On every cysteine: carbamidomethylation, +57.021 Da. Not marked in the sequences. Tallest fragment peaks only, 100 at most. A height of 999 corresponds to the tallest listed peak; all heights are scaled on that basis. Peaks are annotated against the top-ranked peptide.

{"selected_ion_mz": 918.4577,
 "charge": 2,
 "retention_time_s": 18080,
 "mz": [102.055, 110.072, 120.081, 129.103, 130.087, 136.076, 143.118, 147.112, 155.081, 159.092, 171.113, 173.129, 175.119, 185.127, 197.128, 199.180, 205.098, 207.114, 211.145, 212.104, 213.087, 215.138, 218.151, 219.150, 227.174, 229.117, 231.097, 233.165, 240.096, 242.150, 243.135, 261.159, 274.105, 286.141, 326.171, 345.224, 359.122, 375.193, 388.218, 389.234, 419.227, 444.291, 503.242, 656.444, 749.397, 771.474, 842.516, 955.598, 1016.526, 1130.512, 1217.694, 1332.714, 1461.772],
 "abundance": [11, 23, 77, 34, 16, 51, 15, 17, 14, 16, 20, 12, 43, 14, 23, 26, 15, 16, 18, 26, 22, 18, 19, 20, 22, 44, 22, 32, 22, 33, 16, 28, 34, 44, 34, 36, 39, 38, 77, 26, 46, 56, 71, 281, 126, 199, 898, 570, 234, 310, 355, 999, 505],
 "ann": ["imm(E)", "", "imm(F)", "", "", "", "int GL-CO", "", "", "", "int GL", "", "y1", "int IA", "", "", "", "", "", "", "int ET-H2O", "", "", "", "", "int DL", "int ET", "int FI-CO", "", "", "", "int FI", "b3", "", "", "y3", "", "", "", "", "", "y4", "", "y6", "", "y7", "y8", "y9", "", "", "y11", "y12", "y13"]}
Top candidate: SGETEDS[Formyl]FIADLVVGLR
Confidence: fairly confident
Mods: formylation on S7; Elemental formula: C79H126N20O30; Calculated monoisotopic mass: 1834.8949 Da; Intensity explained: 74%; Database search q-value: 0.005; Observed mass: 1834.901 Da; Residues the ladder does not order: S1-E3, S7-F8, L12-V13, G15-L16

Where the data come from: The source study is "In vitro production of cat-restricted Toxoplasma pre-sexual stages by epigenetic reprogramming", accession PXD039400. Species in the dataset: Homo sapiens and Toxoplasma gondii RH. Peptides were produced with trypsin as the protease. For these measurements the instrument was Q Exactive HF.